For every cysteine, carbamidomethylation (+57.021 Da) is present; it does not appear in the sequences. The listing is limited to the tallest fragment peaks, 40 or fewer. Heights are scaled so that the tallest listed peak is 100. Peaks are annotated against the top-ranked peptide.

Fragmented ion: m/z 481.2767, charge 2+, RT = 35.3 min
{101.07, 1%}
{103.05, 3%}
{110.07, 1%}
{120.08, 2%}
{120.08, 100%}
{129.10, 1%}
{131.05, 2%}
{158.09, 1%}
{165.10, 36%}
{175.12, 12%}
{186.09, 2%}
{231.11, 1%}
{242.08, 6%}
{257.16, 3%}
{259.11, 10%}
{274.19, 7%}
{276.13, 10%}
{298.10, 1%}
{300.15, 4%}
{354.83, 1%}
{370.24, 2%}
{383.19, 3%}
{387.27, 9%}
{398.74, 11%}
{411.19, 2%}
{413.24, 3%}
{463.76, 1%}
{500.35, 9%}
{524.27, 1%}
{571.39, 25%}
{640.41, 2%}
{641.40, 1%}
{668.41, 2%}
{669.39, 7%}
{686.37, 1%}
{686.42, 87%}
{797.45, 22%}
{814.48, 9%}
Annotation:
ion	m/z
y1	175.12
y2	274.19
y3	387.27
y4	500.35
y5	571.39
y6	686.42
y7	814.48
b2	276.13
y1-NH3	158.09
y2-NH3	257.16
y3-NH3	370.24
y6-NH3	669.39
y7-NH3	797.45
b2-NH3	259.11
int. N(+0.98)AL	300.15
int. N(+0.98)ALL	413.24
imm Q	101.07
imm F	120.08
Sequence: FQN(+0.98)ALLVR
Reliability: possible
Other possibilities: FQN(+0.98)ALIVR (possible)
Mass alone cannot separate the I and L versions.
Precursor neutral mass: 960.539 Da

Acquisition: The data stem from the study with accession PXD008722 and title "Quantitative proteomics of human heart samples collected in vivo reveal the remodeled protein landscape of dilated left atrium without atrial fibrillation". This sample is of Homo sapiens origin. Recorded for this sample: material: right atrium biopsy; clinical group: mitral valve regurgitation; fraction: 3. Protease for the digest: trypsin. Instrument = Q Exactive; fragmentation = HCD.